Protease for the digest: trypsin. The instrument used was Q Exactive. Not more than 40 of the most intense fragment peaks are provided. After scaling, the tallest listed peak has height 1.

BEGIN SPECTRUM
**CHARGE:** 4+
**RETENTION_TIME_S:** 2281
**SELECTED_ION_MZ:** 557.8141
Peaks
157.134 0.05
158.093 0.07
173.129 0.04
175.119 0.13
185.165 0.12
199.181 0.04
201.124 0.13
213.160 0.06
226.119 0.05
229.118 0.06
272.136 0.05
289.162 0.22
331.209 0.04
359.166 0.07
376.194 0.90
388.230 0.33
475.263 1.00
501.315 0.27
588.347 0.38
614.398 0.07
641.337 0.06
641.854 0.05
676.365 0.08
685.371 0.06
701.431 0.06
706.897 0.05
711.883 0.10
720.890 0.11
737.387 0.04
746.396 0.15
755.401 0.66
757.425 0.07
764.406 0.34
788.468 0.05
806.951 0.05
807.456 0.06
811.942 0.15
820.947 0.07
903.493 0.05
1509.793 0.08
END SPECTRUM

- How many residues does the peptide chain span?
  21 residues long.

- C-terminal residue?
  That is arginine (R).

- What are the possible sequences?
  EVTKLDRPELTSASIIVSGGR [almost certain]

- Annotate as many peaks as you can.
  475.263 → y5
376.194 → y4
755.401 → b14-H2O(2+)
588.347 → y6
764.406 → b14(2+)
289.162 → y3
811.942 → b15-H2O(2+)
201.124 → a2
175.119 → y1
185.165 → internal IV-CO
720.890 → b13(2+)
711.883 → b13-H2O(2+)
676.365 → b12-H2O(2+)
1509.793 → b14-H2O
820.947 → b15(2+)
359.166 → y4-NH3
158.093 → y1-NH3
701.431 → y7
229.118 → b2
213.160 → internal IV
685.371 → b12(2+)
272.136 → y3-NH3
788.468 → y8
641.854 → b11(2+)